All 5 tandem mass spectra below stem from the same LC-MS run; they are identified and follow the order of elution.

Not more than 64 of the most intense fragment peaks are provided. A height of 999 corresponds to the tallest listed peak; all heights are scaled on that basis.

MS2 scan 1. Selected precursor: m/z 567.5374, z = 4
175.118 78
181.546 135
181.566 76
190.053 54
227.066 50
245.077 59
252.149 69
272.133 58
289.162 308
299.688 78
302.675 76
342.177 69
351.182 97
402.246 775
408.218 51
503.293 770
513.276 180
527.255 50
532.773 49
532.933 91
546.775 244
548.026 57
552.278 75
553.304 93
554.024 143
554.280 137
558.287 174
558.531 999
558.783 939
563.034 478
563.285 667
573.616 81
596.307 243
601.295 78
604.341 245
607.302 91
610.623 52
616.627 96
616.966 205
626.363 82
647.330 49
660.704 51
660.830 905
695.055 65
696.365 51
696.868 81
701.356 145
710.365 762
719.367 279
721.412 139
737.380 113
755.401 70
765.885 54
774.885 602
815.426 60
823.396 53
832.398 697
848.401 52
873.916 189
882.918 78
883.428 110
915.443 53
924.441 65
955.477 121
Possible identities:
1. LRQDLEAEHVEVEDTTLNR - 99%
Cleavages seen: 14 of 18; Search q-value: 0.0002
Identified fragments: 175.118 [y1] | 227.066 [internal-ED-18] | 245.077 [internal-ED] | 252.149 [y4^2] | 272.133 [y2-17] | 289.162 [y2] | 302.675 [y5^2] | 351.182 [y6-18^2] | 402.246 [y3] | 503.293 [y4] | 513.276 [b4] | 546.775 [b9^2] | 563.034 [precursor-18^4] | 563.285 [precursor-17^4] | 596.307 [b10^2] | 604.341 [y5] | 626.363 [b5] | 660.830 [b11^2] | 701.356 [y6-18] | 710.365 [b12^2] | 719.367 [y6] | 755.401 [b6] | 765.885 [b13-18^2] | 774.885 [b13^2] | 823.396 [b14-18^2] | 832.398 [b14^2] | 848.401 [y7] | 873.916 [b15-18^2] | 882.918 [b15^2] | 924.441 [b16-18^2] | 955.477 [b8]

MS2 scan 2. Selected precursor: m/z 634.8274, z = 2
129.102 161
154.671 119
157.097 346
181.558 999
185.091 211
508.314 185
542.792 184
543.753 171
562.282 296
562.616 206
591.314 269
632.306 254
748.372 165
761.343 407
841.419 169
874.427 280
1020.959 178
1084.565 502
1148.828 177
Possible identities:
1. SPPLLESPDASR - 90%
Cleavages seen: 5 of 11; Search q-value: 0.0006
Identified fragments: 157.097 [a2] | 185.091 [b2] | 508.314 [b5] | 542.792 [y10^2] | 591.314 [y11^2] | 632.306 [y6] | 761.343 [y7] | 874.427 [y8] | 1084.565 [y10]

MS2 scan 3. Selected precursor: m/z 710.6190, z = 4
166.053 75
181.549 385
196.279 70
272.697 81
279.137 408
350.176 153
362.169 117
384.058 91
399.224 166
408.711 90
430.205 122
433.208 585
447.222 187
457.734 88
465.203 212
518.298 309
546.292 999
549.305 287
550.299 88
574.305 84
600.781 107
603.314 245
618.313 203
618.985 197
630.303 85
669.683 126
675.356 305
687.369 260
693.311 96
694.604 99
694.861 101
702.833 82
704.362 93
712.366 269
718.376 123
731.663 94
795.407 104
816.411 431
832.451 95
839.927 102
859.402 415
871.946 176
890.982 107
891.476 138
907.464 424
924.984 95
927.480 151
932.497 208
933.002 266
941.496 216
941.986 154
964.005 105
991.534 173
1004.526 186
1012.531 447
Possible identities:
1. SGKTELAEPIAIRPTSETVM(ox)YPAYAK - 90%
Cleavages seen: 10 of 25; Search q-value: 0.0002
Identified fragments: 408.711 [b8^2] | 430.205 [y7^2] | 549.305 [y5] | 675.356 [y18^3] | 687.369 [b7] | 712.366 [y6] | 718.376 [y19^3] | 795.407 [y7-64] | 816.411 [b8] | 859.402 [y7] | 871.946 [y15^2] | 890.982 [b17^2] | 891.476 [b17^2 13C] | 907.464 [y16^2] | 932.497 [b18-18^2] | 933.002 [b18-18^2 13C] | 941.496 [b18^2] | 964.005 [y17^2] | 1012.531 [y18^2]

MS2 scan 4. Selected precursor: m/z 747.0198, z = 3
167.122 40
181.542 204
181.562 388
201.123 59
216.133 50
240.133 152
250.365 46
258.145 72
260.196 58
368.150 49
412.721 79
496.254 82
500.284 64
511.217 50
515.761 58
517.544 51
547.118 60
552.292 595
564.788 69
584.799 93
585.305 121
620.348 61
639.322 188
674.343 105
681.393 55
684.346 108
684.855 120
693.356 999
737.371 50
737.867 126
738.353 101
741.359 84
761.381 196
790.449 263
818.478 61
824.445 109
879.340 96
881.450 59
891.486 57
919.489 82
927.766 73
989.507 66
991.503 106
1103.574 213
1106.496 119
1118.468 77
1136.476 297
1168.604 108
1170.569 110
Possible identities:
1. EKPSYDTEADPSEGLM(ox)NVLK - 90%
Cleavages seen: 6 of 19; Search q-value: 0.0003
Identified fragments: 240.133 [b2-18] | 258.145 [b2] | 260.196 [y2] | 552.292 [y10^2] | 620.348 [y5] | 790.449 [y7] | 919.489 [y8] | 989.507 [y9-17] | 1103.574 [y10] | 1118.468 [b10-18] | 1136.476 [b10]

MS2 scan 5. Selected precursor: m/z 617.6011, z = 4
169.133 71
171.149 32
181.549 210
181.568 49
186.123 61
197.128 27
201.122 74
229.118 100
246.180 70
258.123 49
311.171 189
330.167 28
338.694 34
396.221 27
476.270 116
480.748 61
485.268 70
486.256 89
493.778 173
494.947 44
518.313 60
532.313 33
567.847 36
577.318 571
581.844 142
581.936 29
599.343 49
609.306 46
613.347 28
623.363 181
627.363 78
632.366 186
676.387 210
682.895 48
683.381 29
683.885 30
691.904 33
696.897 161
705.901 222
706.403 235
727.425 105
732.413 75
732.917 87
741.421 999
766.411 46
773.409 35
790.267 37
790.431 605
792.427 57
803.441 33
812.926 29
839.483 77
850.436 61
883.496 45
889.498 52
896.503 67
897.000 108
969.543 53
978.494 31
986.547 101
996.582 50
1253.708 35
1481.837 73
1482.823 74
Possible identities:
1. VETGVLKPGMVVTVAPVNVTTEVK - 99%
Cleavages seen: 13 of 23; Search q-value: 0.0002
Identified fragments: 169.133 [internal-PV-28] | 197.128 [internal-PV] | 201.122 [a2] | 229.118 [b2] | 246.180 [y2] | 311.171 [internal-PVN] | 330.167 [b3] | 338.694 [y6^2] | 476.270 [y4] | 485.268 [y9-17^2] | 486.256 [b5] | 493.778 [y9^2] | 577.318 [y5] | 599.343 [b6] | 613.347 [precursor-17^4] | 676.387 [y6] | 696.897 [b14-18^2] | 705.901 [b14^2] | 706.403 [b14^2 13C] | 727.425 [b7] | 732.413 [b15-18^2] | 732.917 [b15-17^2] | 741.421 [b15^2] | 773.409 [y7-17] | 790.431 [y7] | 839.483 [b17^2] | 889.498 [y8] | 896.503 [b18^2] | 897.000 [b18^2 13C] | 986.547 [y9] | 1481.837 [b15]

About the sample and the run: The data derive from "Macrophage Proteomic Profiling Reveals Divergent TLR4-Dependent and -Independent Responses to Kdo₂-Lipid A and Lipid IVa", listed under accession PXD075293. The sample was taken from Mus musculus. Immortalized mouse bone-marrow-derived macrophages were stimulated with hexa-acylated Kdo2-lipid A or tetra-acylated lipid IVa extracellularly, by transfection, or by Pam3CSK4 priming followed by transfection (non-canonical inflammasome stimulation), and profiled by label-free proteomics. These runs are a pilot comparing acyloxyacyl hydrolase (AOAH) knockout and wild-type macrophages under double stimulation with Kdo2-lipid A. Sample conditions: strain: immortalized bone-marrow-derived macrophages (iBMDM); material: cells; genotype: AOAH knockout; treatment: Pam3CSK4 priming then transfected Kdo2-lipid A (double stimulation); time: 6 h priming then 24 h transfection. enzyme=trypsin. Spectra were acquired by HCD fragmentation; the instrument was LTQ Orbitrap Elite.